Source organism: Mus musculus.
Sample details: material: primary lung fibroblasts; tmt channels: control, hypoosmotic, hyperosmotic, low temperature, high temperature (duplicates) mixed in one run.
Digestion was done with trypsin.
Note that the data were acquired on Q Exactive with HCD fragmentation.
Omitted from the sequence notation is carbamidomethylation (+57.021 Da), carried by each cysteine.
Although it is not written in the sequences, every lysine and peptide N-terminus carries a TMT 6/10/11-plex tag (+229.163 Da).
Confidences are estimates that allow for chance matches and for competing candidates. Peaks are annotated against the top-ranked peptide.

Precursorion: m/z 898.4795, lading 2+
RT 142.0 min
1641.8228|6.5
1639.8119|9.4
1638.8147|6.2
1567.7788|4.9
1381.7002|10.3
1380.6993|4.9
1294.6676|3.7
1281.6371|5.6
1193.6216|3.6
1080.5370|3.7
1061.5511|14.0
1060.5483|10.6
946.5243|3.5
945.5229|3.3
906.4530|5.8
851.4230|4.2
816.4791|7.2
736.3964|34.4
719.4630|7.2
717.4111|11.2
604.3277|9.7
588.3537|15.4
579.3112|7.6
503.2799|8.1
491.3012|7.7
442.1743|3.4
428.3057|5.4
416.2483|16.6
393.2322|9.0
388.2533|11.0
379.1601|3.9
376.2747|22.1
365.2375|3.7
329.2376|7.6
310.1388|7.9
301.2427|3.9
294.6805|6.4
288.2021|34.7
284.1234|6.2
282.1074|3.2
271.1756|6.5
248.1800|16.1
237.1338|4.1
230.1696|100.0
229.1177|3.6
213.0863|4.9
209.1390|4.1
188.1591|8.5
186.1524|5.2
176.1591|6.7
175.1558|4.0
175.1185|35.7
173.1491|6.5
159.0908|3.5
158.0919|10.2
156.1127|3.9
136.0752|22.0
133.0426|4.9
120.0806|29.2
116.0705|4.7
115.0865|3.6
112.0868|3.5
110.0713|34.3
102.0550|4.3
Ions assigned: cleaved tag 230.1696, y1 175.1185, y2 288.2021, y6 736.3964, imm(Y) 136.0752, b1 416.2483, b7 13C 1061.5511, b4 717.4111, a1 388.2533, b7 1060.5483, y1-NH3 158.0919, b3 604.3277, b2 503.2799, b5 816.4791, y2-NH3 271.1756, y12 1380.6993, imm(E) 102.0550, y7 851.4230, b6 13C 946.5243, imm(W) 159.0908, imm(R-NH3) 112.0868, b6 945.5229
Peptide call: WSTLVEDYGVELR [fairly confident]
Molecular formula: C79[13C]4H127N18[15N]O25
Calculated mass: 1794.9355 Da
Explained intensity: 53%
Bond coverage: 9 of 12
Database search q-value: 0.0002
Source protein: 26S proteasome non-ATPase regulatory subunit 12 (Psmd12, Q9D8W5)
Residues: 317-329
Precursor neutral mass: 1794.944 Da
Residues the ladder does not order: Y8-E11